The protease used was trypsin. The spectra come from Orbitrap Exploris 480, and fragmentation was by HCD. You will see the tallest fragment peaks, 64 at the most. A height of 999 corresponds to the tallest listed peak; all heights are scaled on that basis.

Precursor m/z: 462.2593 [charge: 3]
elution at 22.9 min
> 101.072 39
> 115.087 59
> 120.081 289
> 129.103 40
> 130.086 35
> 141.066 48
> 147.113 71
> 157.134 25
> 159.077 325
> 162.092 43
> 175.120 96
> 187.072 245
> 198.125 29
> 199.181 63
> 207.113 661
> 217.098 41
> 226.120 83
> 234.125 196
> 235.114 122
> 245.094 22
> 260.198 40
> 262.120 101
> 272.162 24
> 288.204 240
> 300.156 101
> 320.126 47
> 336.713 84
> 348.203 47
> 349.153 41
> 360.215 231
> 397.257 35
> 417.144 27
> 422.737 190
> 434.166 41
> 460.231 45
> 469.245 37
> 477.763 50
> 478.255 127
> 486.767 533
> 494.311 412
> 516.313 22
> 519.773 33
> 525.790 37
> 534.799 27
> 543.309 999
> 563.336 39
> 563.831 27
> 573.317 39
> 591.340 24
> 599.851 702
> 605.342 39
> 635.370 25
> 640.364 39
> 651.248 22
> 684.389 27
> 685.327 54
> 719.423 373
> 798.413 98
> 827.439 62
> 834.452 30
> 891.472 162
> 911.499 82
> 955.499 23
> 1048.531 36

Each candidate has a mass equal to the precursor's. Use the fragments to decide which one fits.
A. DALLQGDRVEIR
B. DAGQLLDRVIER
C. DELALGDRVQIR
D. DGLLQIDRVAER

A: DALLQGDRVEIR. The matched b and y ions number 11 for A, 6 for B, 3 for C and 4 for D.

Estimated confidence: secure
Annotated peaks: imm. Q = 101.072, a2 = 159.077, y1 = 175.120, b2 = 187.072, a3 = 272.162, y2 = 288.204, b3 = 300.156, y5++ = 336.713, y7++ = 422.737, y8-H2O++ = 477.763, y8-NH3++ = 478.255, y8++ = 486.767, y4 = 516.313, y9-NH3++ = 534.799, y9++ = 543.309, y10-NH3++ = 591.340, y10++ = 599.851, y11++ = 635.370, y7-NH3 = 827.439, y8-NH3 = 955.499
Further peaks fit a co-eluting peptide: SFNFGDPQPHIK, charge 3, m/z 462.90; its peaks: y1 = 147.113, y2 = 260.198, b3 = 349.153, y3 = 397.257, y4 = 494.311, y6 = 719.423, y7 = 834.452, y8 = 891.472